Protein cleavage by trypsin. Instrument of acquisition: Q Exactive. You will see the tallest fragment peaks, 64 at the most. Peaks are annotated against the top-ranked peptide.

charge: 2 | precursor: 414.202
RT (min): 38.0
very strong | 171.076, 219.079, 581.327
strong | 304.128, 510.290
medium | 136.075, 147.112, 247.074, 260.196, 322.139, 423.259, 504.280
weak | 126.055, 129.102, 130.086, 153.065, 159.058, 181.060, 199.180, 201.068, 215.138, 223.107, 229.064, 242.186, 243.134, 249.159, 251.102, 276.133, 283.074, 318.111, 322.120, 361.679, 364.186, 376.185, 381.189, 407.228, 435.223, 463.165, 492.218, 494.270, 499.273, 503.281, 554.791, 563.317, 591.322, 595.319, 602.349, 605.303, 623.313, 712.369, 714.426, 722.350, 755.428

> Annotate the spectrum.
147.112 y1; 260.196 y2; 423.259 y3; 510.290 y4; 581.327 y5; 712.369 y6; 247.074 b2; 318.111 b3; 129.102 y1-18; 130.086 y1-17; 242.186 y2-18; 563.317 y5-18; 229.064 b2-18; 219.079 a2; 223.107 int(SY-28); 251.102 int(SY); 304.128 int(ASY-18); 322.139 int(ASY); 364.186 int(SYL); 435.223 int(ASYL); 136.075 immonium Y

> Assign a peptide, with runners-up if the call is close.
DMASYLK
Match confidence: high
Next best: none found

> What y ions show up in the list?
y1, y2, y3, y4, y5 and y6.